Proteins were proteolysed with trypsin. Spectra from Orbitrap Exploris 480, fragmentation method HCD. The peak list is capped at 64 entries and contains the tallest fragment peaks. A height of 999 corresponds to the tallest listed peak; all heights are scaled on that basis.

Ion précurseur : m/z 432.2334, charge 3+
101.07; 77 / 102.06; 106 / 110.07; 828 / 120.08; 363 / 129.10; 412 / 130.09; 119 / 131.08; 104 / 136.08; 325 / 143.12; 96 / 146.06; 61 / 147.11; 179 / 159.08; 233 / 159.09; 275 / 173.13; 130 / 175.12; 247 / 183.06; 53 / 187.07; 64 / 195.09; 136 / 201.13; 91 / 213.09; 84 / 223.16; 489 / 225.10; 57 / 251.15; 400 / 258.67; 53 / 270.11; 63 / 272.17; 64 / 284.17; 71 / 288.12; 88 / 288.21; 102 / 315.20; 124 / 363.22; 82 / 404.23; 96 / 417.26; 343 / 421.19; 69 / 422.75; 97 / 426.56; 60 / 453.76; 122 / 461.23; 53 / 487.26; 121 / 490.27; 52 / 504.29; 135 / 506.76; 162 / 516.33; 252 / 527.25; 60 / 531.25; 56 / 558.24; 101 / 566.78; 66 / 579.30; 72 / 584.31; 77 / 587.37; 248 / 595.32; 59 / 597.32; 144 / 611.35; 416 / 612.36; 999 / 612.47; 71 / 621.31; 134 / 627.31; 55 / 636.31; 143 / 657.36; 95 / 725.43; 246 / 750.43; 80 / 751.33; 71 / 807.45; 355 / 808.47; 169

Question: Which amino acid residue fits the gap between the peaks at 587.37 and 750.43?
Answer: Delta = 163.06; match: tyrosine (Y) (residue mass 163.06).

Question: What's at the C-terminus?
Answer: Lysine [K].

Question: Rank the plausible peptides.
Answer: {"TGETVGYAVGGRK": "99%"}

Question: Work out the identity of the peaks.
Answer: 129.10: y1-H2O | 807.45: y8 | 417.26: y4 | 136.08: Y immonium | 516.33: y5 | 587.37: y6 | 159.08: b2 | 147.11: y1 | 597.32: y12(2+) | 504.29: y10(2+) | 453.76: y9(2+) | 130.09: y1-NH3 | 102.06: E immonium | 131.08: a2 | 404.23: y8(2+) | 288.12: b3 | 750.43: y7 | 270.11: b3-H2O | 527.25: b6-H2O | 258.67: y5(2+)

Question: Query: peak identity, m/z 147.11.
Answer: Ion y1 is the peak at m/z 147.11: the last residue (K), charge 1+.

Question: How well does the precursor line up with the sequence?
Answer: The calculated m/z is 432.2298, so the error is +8.2 ppm.

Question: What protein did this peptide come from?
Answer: Peptidase C14 caspase domain-containing protein (C3Y92_11990, A0A4V0YQY3, Solidesulfovibrio carbinolicus), residues 368 to 380.